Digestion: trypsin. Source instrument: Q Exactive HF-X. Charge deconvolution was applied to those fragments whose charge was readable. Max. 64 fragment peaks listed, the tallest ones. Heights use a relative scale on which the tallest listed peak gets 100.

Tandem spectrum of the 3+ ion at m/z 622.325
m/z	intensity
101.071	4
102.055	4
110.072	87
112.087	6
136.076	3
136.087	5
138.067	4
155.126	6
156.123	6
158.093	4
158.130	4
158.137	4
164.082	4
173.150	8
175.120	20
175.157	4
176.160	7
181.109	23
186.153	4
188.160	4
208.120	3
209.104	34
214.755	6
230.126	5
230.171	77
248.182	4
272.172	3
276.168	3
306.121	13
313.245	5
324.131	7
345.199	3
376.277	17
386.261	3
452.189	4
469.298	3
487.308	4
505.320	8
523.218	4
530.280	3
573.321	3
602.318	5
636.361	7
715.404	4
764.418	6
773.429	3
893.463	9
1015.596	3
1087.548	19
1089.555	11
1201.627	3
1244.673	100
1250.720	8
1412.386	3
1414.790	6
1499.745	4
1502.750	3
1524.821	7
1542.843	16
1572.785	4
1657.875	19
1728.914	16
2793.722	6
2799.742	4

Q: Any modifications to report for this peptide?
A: Yes, namely a TMT 6/10/11-plex tag on K6 and a TMT 6/10/11-plex tag on K11.

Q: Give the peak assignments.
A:
mz,ion
101.071,Q immonium
102.055,E immonium
110.072,H immonium
136.076,Y immonium
181.109,a2
209.104,b2
230.171,intact tag
306.121,b3-H2O
324.131,b3
376.277,y1
452.189,b4
487.308,y2-H2O
505.320,y2
636.361,y3
764.418,y4
893.463,y5
1250.720,y6
1524.821,y8-NH3

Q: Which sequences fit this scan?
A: HADQYK[TMT6plex]EQMEK[TMT6plex], probability 99%

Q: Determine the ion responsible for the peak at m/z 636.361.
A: That's y3 at m/z 636.361, in other words the last 3 residues (MEK), charge 1+.

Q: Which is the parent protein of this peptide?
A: Myosin-10 (MYH10, P35580), residues 1864 to 1874.

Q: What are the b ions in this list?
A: b2, b3 and b4.